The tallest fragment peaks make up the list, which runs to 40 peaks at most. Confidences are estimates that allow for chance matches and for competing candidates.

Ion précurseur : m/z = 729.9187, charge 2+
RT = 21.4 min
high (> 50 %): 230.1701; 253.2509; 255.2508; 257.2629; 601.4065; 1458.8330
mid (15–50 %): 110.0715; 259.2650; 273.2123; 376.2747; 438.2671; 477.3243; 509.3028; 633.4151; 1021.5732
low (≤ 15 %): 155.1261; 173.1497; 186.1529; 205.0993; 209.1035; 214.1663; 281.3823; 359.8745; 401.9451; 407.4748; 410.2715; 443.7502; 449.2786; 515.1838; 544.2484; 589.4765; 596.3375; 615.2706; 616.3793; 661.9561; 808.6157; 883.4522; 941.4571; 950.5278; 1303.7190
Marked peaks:
110.0715  imm(H)
230.1701  cleaved tag
273.2123  a1
376.2747  y1
410.2715  a2
438.2671  b2
477.3243  y2
509.3028  b3
596.3375  b4
633.4151  y4
883.4522  b7
950.5278  y7
1021.5732  y8
1458.8330  p
Potential peptides:
#1 [TMT6plex]-AHASTEGVTK[TMT6plex] (confidence 0.99)
Molecular formula: C57[13C]8H109N15[15N]2O20; Theoretical neutral mass: 1457.8244 Da; Mass error: -1.1 ppm; Share of listed intensity explained: 40%; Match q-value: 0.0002; Protein match: Phosphoglycerate kinase (KIW84_010283, A0A9D5B9J8); Protein positions: 230-239; Residues whose order the peaks leave open: A1-H2, T5-E6

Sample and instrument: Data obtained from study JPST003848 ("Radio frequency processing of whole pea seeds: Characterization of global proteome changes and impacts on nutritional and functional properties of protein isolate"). The sample comes from Lathyrus oleraceus subsp. oleraceus. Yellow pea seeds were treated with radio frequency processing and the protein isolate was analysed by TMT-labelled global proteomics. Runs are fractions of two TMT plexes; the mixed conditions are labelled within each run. Sample conditions: material: seed protein isolate. Cleaved with trypsin. The spectra were recorded on Q Exactive.